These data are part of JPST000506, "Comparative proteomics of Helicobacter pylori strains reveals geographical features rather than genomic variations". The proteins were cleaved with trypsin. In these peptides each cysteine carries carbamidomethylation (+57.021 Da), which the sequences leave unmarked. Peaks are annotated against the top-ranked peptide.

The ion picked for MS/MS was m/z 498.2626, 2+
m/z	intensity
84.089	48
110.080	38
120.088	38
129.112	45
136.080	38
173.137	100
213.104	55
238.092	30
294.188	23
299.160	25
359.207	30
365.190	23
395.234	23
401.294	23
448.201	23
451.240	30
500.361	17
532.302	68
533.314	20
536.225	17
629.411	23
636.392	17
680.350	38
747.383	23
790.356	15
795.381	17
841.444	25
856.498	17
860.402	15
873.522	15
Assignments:
- 395.234: y3
- 680.350: y6
- 795.381: y7
Suggested sequence: SIDPTSTFK (confidence 90%)
Modifications: none | Molecular formula: C44H70N10O16 | Theoretical neutral mass: 994.4971 Da | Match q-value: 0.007 | Organism: Helicobacter pylori | Stretches of unproven order: S1-I2, P4-S6, T7-K9